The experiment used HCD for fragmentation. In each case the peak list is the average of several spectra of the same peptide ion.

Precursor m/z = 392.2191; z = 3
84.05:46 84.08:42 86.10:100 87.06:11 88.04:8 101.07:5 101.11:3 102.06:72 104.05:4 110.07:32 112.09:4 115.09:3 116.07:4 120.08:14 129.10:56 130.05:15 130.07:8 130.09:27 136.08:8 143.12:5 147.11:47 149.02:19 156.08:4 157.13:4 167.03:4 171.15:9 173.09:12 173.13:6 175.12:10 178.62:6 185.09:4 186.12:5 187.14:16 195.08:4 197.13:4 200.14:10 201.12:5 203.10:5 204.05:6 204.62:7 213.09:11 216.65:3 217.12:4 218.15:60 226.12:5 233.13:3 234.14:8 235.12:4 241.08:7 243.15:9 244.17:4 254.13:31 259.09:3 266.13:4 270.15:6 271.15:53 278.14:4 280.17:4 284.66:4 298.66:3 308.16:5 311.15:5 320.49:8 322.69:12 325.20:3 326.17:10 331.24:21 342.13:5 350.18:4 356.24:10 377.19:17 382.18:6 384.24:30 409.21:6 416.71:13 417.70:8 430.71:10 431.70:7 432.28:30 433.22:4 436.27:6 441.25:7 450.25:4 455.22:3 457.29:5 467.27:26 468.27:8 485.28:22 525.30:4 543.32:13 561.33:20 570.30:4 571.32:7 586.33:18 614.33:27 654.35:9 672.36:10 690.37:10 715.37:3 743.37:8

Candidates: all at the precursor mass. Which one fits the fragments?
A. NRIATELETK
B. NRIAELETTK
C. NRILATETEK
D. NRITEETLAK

Best fit: D

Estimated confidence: 99%
Annotation: imm(L/I) at 86.10, imm(E) at 102.06, y2 at 218.15, y1-H2O at 129.10, b2 at 271.15, y1 at 147.11, imm(E-H2O) at 84.05, imm(K-NH3) at 84.08, b2-NH3 at 254.13, y4 at 432.28, b3 at 384.24, y1-NH3 at 130.09, b5 at 614.33, b4-H2O at 467.27, b4 at 485.28, y3 at 331.24, y5 at 561.33, a5 at 586.33, y5-H2O at 543.32, a1 at 87.06, a3 at 356.24, y2-H2O at 200.14, y6-H2O at 672.36, y6 at 690.37, b4++ at 243.15, b6 at 743.37, b4-H2O++ at 234.14, int(EE-H2O) at 241.08, a4 at 457.29, y2-NH3 at 201.12, imm(R-NH3) at 112.09, b5-H2O++ at 298.66, a6 at 715.37, imm(K) at 101.11, int(EE) at 259.09, y4++ at 216.65